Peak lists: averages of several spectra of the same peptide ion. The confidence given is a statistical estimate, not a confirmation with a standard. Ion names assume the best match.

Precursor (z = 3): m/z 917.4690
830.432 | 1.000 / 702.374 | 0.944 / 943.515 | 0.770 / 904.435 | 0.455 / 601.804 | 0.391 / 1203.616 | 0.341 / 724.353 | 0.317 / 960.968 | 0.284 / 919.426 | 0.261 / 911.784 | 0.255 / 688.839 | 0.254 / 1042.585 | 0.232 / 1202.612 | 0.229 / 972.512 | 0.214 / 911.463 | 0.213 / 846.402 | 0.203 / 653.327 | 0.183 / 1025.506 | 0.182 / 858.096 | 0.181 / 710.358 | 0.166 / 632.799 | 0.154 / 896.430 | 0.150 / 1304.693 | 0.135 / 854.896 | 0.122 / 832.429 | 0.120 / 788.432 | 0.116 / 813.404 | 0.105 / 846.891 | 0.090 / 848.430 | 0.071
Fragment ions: 702.374 y6, 830.432 y7 +Q, 943.515 y8 +I, 1042.585 y9 +V, 1202.612 y10 +C(cam), 601.804 y10++, 972.512 b10, 688.839 b14++, 724.353 b15++ +A, 854.896 b17++ +TC(cam), 904.435 b18++ +V, 960.968 b19++ +I, 813.404 y7-NH3, 911.463 precursor-H2O+++, 911.784 precursor-NH3+++
Peptide candidates:
  TVKPFVN(deam)GGASGM(ox)LATC(cam)VIQPIDMVK [probable, 90%]
Mods: deamidation on N7, oxidation on M13 and carbamidomethylation on C17
Chemical formula: C120H200N30O37S3
Theoretical neutral mass: 2749.3853 Da
Cleavages seen: 8 of 25

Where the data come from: Taxonomy: Zea mays. Fragmented by CID.